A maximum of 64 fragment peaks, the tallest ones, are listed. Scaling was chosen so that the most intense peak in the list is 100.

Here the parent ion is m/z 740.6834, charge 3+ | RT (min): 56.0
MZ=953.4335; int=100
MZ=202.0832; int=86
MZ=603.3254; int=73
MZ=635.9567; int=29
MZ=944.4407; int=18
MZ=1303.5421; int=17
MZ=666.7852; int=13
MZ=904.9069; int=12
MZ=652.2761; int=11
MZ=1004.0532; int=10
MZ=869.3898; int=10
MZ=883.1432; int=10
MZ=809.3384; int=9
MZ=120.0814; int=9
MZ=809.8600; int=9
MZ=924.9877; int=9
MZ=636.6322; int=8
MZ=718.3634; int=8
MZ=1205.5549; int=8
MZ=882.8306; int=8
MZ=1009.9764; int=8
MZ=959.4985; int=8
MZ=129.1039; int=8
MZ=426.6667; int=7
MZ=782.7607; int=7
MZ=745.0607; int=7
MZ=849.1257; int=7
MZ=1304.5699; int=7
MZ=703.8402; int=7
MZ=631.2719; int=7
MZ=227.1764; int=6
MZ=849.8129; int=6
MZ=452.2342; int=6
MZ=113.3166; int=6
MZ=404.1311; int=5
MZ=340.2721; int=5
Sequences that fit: {"SNIPAMAEYVFAAVDPSFPR and a potassium ion in place of a proton (+37.956 Da), position not fixed by the fragments": "40%"}
Measured neutral mass: 2219.028 Da
Fragment annotation: 120.08 -> F immonium, 202.08 -> b2, 603.33 -> y5, 635.96 -> y17(3+), 869.39 -> y15(2+), 904.91 -> y16(2+), 953.43 -> y17(2+), 959.50 -> y9, 1009.98 -> y18(2+)

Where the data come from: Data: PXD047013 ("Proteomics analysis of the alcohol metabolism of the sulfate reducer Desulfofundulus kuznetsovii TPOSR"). Species sampled: Desulfofundulus sp. TPOSR. The sample was digested using trypsin. Peptides were fragmented with HCD and the spectra were recorded on Orbitrap Exploris 480.